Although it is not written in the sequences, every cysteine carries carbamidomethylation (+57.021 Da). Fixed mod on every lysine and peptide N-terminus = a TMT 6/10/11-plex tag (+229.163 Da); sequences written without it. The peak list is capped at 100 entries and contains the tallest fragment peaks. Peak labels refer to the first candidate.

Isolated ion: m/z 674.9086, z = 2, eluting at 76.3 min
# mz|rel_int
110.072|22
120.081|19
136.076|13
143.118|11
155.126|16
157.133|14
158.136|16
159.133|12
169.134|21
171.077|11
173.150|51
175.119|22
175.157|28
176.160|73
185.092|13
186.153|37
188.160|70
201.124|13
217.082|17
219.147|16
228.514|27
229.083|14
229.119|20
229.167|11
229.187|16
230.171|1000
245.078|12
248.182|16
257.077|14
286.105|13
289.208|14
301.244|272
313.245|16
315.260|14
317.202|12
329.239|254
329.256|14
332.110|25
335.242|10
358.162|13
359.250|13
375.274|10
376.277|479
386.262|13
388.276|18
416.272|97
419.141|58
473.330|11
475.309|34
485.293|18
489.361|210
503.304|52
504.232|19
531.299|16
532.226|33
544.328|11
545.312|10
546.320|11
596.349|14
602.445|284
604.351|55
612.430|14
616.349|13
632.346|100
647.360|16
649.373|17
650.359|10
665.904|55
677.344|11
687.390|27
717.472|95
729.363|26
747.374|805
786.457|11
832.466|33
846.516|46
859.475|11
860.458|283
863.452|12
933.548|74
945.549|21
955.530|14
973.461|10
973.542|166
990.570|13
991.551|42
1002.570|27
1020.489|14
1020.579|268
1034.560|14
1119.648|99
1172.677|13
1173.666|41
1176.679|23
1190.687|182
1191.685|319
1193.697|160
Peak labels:
376.277 → y1 +K
489.361 → y2 +I
602.445 → y3 +I
717.472 → y4 +D
846.516 → y5 +E
933.548 → y6 +S
1020.579 → y7 +S
329.239 → b1 +V
416.272 → b2 +S
503.304 → b3 +S
632.346 → b4 +E
747.374 → b5 +D
860.458 → b6 +I
973.542 → b7 +I
359.250 → y1-NH3
1002.570 → y7-H2O
485.293 → b3-H2O
729.363 → b5-H2O
955.530 → b7-H2O
301.244 → a1
388.276 → a2
475.309 → a3
604.351 → a4
832.466 → a6
945.549 → a7
665.904 → precursor-H2O++
201.124 → int(DI-CO)
217.082 → int(SE)
229.119 → int(DI)
245.078 → int(ED)
332.110 → int(SED)
358.162 → int(EDI)
419.141 → int(SSED)
230.171 → whole tag
Interpretation: VSSEDIIK (prob. 99%)
Theoretical neutral mass: 1347.8015 Da; Bond coverage: 7 of 7; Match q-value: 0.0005; Species: Saccharomyces cerevisiae

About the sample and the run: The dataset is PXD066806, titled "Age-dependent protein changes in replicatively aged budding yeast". The sample was taken from Saccharomyces cerevisiae. The digestion used trypsin. Spectra from Q Exactive.